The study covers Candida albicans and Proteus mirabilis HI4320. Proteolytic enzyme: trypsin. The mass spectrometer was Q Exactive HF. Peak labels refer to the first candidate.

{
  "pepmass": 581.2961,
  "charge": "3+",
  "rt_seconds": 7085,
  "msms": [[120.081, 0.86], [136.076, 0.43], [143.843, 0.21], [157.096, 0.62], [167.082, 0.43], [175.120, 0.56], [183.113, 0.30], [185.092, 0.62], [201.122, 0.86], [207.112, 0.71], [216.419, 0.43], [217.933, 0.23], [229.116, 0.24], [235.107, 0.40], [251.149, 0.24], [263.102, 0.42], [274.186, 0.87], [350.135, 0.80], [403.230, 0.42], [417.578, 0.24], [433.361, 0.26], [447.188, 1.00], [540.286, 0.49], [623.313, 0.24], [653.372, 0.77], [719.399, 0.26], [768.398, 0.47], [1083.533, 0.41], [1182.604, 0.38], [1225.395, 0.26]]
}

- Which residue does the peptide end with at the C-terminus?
  R, that is, arginine.

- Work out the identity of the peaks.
  m/z 120.081: imm(F)
m/z 157.096: a2
m/z 167.082: b2-H2O
m/z 175.120: y1
m/z 185.092: b2
m/z 201.122: internal DI-CO
m/z 207.112: internal SF-CO
m/z 229.116: internal DI
m/z 235.107: internal SF
m/z 251.149: internal LH
m/z 263.102: internal FD
m/z 274.186: y2
m/z 350.135: internal SFD
m/z 403.230: y3
m/z 447.188: b4
m/z 540.286: y4
m/z 653.372: y5
m/z 768.398: y6
m/z 1083.533: y9
m/z 1182.604: y10

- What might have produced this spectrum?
    PSFDIVSEVDLHEVR (secure, 99%)